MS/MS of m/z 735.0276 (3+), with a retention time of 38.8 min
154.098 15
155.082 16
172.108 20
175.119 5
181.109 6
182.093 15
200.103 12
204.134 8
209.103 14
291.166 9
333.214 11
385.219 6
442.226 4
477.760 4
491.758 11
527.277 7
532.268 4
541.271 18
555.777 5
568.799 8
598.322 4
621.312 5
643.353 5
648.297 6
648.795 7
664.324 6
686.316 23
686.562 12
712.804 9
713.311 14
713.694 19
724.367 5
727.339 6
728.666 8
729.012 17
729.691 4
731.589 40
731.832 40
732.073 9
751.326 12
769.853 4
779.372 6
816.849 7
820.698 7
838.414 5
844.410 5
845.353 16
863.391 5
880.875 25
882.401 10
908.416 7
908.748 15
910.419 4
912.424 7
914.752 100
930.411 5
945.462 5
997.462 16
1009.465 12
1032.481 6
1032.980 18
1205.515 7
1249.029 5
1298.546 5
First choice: IRDPNQGGKDITEEIM(ox)SGAR, 0.90
Chemical formula: C89H151N29O34S | Mass error: -4.0 ppm | Taxon: Homo sapiens | Neutral mass: 2202.061 Da | Order not fixed by the main ion series: I1-D3, P4-Q6, K9-D10, E14-A19
Matched peaks:
713.694,precursor-CH4SO^3
541.271,b10^2
1009.465,y9
908.416,y8
385.219,b3
779.372,y7
175.119,y1
838.414,b8
724.367,b6
945.462,y9-CH4SO
844.410,y8-CH4SO
532.268,b10-H2O^2

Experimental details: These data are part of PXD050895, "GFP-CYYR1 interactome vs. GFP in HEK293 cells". Organism of origin: Homo sapiens. Sample details: strain: HEK293; material: cell lysate; extract: GFP-Trap affinity pull-down. Proteins were digested with trypsin. Run on Q Exactive HF-X, fragmented with HCD.